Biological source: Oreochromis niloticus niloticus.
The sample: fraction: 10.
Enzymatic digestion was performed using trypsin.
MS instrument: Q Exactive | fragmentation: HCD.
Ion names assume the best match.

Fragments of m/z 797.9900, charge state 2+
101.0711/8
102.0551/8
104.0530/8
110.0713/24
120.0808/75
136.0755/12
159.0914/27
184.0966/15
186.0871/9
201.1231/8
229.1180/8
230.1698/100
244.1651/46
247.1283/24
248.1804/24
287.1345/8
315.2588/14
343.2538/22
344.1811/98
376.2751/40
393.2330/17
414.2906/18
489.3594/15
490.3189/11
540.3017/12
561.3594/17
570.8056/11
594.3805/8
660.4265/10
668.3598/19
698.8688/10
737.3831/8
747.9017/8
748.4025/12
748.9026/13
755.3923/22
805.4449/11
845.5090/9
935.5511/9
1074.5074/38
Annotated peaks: 376.28 -> y1 +K[+229.1629]; 490.32 -> y2 +N; 935.55 -> y6; 343.25 -> b1 +[+229.1629]-L; 414.29 -> b2 +A; 561.36 -> b3 +F; 660.43 -> b4 +V; 845.51 -> b6 +AN; 315.26 -> a1; 120.08 -> Imm-F; 230.17 -> intact tag
Peptide: [+229.1629]-LAFVANLFNK[+229.1629] (confidence 0.99)
Modifications: a TMT 6/10/11-plex tag on the N-terminus and a TMT 6/10/11-plex tag on K10
Molecular formula: C71[13C]8H125N15[15N]2O17
Monoisotopic mass: 1593.9648 Da
Cleavages seen: 7 of 9
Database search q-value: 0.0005
Measured neutral mass: 1593.965 Da
Peptide ends: one end was not made by the enzyme
Residues whose order the peaks leave open: A5-N6, L7-F8